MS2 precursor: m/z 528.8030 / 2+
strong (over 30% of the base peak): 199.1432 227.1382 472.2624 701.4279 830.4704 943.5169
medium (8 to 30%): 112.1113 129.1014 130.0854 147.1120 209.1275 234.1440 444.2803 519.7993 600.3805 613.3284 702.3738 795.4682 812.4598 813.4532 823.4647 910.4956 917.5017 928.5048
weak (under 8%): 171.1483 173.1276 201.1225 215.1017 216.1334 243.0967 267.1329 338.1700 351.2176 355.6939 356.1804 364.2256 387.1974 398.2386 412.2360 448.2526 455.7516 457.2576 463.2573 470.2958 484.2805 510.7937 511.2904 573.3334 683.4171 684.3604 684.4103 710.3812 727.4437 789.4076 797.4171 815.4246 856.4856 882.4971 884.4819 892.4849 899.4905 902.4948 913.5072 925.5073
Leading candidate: no reliable match
Neutral mass: 1055.591 Da

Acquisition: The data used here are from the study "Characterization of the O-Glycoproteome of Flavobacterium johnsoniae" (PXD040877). Species: Flavobacterium johnsoniae UW101. Conditions of this sample: strain: UW101; material: soluble fraction; extract: SDS-PAGE gel bands, trypsin digest. The protease here was trypsin. Spectra were acquired on Orbitrap Fusion Lumos.